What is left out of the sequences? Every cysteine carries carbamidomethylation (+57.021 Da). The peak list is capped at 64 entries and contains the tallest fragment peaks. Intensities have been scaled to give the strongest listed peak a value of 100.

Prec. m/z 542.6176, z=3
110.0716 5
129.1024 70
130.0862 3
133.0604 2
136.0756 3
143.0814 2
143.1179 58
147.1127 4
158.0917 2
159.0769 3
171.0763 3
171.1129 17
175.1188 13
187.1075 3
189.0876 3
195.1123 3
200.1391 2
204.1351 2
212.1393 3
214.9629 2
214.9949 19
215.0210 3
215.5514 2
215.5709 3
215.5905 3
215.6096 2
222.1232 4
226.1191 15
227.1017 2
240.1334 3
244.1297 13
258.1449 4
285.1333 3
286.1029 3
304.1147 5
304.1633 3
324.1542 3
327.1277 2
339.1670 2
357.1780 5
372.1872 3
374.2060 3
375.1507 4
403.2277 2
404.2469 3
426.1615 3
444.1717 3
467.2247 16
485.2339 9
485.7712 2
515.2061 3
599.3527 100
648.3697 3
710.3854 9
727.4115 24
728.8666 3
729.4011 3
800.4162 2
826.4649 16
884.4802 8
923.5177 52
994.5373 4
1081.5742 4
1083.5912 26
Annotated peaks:
* 147.1127 = y1
* 404.2469 = y3
* 729.4011 = y6
* 826.4649 = y7
* 923.5177 = y8
* 994.5373 = y9
* 1081.5742 = y10
* 171.1129 = b2
* 258.1449 = b3
* 129.1024 = y1-H2O
* 130.0862 = y1-NH3
* 240.1334 = b3-H2O
* 143.1179 = a2
* 286.1029 = internal STD-H2O
* 304.1147 = internal STD
* 324.1542 = internal PPE
* 375.1507 = internal STDA
* 648.3697 = internal PPEPVK
Candidate sequences: {"AVSTDASAPPEPVKEK": 0.99}
PTMs: none
Mass error: +0.1 ppm
Explained intensity: 43%
Backbone bonds with an ion: 9 of 15
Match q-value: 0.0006
Protein: Ferredoxin--NADP reductase, chloroplastic (LOC100844703, I1H1Z5)
Organism: Brachypodium distachyon
Specificity: one end was not made by the enzyme
Residues whose order the peaks leave open: A1-V2, T4-A6, E11-V13, K14-E15

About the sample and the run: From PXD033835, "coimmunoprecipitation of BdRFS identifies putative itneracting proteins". organism=Brachypodium distachyon. Sample conditions: material: leaf; health: healthy; extract: co-immunoprecipitation eluate, in-gel trypsin digest. Proteins were cut into peptides with trypsin. Tandem mass spectra were obtained on Q Exactive HF. These are deconvoluted peaks, so an ion of higher charge, the precursor included, can appear at its 1+ m/z.